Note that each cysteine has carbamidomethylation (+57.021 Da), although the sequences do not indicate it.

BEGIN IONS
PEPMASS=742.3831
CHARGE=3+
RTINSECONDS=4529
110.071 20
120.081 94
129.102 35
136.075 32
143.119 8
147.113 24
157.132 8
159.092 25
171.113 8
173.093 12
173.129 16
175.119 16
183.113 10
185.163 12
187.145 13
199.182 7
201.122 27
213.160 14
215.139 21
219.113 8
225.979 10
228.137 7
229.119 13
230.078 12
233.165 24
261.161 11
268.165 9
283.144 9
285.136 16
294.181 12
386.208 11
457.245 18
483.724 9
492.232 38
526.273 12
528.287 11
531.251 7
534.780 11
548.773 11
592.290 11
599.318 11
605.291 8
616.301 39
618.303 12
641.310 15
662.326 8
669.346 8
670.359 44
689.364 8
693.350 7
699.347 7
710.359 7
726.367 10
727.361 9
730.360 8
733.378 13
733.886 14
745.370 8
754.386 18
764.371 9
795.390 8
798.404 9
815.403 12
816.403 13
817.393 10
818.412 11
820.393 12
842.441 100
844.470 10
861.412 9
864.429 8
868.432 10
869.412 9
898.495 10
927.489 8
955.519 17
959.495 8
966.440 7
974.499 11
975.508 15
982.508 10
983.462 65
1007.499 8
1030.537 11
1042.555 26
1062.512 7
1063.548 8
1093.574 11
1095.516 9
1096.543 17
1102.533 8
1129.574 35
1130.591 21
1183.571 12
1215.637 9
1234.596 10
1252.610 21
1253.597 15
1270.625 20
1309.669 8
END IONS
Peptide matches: {"FHQLDINDLSSITAAAAYFK": "high"}
Elemental formula: C102H153N25O31
Calculated mass: 2224.1164 Da
Explained intensity: 59%
Cleavages seen: 16 of 19
Precursor neutral mass: 2224.127 Da
Specificity: one end was not made by the enzyme
Order taken from the database: F1-H2, Q3-L4, T13-A14
Peaks accounted for: 110.071 is imm. H | 120.081 is imm. F | 129.102 is y1-H2O | 136.075 is imm. Y | 147.113 is y1 | 173.093 is internal TA | 173.129 is internal LS-CO | 183.113 is internal LS-H2O | 187.145 is internal IT-CO | 201.122 is internal LS | 215.139 is internal IT | 228.137 is internal IN | 229.119 is internal LD | 230.078 is internal ND | 285.136 is b2 | 294.181 is y2 | 457.245 is y3 | 483.724 is b8-NH3²⁺ | 492.232 is b8²⁺ | 526.273 is b4 | 528.287 is y4 | 548.773 is b9²⁺ | 592.290 is b10²⁺ | 599.318 is y5 | 641.310 is b5 | 670.359 is y6 | 727.361 is y14-H2O²⁺ | 754.386 is b6 | 842.441 is y8 | 868.432 is b7 | 955.519 is y9 | 966.440 is b8-NH3 | 983.462 is b8 | 1030.537 is y19-H2O²⁺ | 1042.555 is y10 | 1096.543 is b9 | 1129.574 is y11 | 1183.571 is b10 | 1252.610 is b11-H2O | 1253.597 is b11-NH3 | 1270.625 is b11

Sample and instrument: organism=Scophthalmus maximus. The sample: material: liver lipid droplets; time: 48 hours post-injection; treatment: PBS injection (control). Protease for the digest: trypsin. Instrument used: Q Exactive HF. Fragmentation used: HCD.